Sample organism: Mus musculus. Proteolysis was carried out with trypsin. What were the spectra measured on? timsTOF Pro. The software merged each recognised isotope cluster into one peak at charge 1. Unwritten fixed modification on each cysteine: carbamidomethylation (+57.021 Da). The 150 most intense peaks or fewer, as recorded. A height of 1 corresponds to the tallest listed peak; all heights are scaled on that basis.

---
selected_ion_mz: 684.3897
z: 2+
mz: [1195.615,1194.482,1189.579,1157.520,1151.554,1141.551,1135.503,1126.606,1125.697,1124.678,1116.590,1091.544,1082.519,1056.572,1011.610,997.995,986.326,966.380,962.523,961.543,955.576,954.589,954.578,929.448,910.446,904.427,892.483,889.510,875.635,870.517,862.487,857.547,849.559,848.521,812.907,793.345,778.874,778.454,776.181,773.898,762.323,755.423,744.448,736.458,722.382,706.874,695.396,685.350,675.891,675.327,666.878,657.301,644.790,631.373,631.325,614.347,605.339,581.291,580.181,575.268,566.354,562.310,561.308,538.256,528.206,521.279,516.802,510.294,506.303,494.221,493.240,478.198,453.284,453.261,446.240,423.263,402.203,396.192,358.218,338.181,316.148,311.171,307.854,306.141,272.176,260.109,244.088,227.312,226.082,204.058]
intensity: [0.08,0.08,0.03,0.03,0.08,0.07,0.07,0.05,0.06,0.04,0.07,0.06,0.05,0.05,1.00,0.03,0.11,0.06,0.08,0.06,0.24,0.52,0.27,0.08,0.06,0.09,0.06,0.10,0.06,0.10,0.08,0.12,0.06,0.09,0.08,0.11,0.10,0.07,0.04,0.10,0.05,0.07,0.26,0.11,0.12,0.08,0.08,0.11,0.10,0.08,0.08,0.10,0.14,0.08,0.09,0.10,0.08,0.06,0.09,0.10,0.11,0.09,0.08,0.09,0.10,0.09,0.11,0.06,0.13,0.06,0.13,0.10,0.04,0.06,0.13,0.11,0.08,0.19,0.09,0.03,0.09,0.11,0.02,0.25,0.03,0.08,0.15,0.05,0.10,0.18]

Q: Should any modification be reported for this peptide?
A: Modifications to report: none.

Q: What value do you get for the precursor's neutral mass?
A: The neutral mass is 1366.765 Da, from (m/z − 1.00728) × 2.

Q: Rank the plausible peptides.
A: ENIGPILELIEK
Chance of being right: 99%

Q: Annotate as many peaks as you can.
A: y9 = 1011.610, y8 = 954.589, y6 = 744.448, b4-H2O = 396.192, b2 = 244.088, b5-H2O = 493.240, y9^2+ = 506.303, y7 = 857.547, int PILEL = 566.354, b2-H2O = 226.082, y5-NH3 = 614.347, precursor-NH3^2+ = 675.891, y5 = 631.373, b9-NH3 = 962.523, b5-NH3 = 494.221, b9-H2O = 961.543, y10 = 1124.678